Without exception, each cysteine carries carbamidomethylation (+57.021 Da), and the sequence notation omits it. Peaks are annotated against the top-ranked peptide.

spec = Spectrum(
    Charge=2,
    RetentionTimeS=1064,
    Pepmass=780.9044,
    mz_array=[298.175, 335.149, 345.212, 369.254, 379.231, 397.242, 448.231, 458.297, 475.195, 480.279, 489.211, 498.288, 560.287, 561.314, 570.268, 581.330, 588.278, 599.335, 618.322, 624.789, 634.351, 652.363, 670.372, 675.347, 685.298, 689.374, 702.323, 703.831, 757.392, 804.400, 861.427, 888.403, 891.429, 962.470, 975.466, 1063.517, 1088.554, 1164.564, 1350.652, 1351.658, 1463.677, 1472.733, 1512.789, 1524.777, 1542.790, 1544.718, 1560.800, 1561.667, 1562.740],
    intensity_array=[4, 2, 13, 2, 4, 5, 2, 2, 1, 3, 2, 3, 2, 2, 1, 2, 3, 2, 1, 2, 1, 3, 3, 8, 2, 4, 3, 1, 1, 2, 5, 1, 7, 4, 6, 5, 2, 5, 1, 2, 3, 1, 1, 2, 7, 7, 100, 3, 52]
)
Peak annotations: 335.149 -> y2+, 448.231 -> y3+, 561.314 -> y4+, 689.374 -> y5+, 804.400 -> y6+, 891.429 -> y7+, 962.470 -> y8+, 1063.517 -> y9+, 1164.564 -> y10+, 1350.652 -> y12+, 298.175 -> b3+, 397.242 -> b4+, 498.288 -> b5+, 599.335 -> b6+, 670.372 -> b7+, 757.392 -> b8+, 379.231 -> b4-H2O+, 480.279 -> b5-H2O+, 581.330 -> b6-H2O+, 652.363 -> b7-H2O+, 1560.800 -> precursor+, 1351.658 -> y12+ isotope
Candidates, best first: {"PLSVTTASDQLLCR": "99%"}
Modifications: only the fixed ones; Elemental formula: C65H113N19O23S; Calculated monoisotopic mass: 1559.7977 Da; Precursor mass error: -2.2 ppm; Bond coverage: 11 of 13; From protein: Aminoglycoside phosphotransferase (Amuc_0729, B2UQ31); Residues: 4-17; Taxon: Akkermansia muciniphila; Neutral mass: 1559.794 Da; Order not fixed by the main ion series: P1-L2, C13-R14

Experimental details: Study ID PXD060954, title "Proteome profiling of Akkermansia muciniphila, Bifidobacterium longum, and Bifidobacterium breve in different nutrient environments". Organism(s): Akkermansia muciniphila ATCC BAA-835. Recorded for this sample: strain: ATCC BAA-835; treatment: monoculture; medium: BHI base medium; material: cell pellet; time: 24 h. Proteolytic enzyme: trypsin. Measured on timsTOF Pro.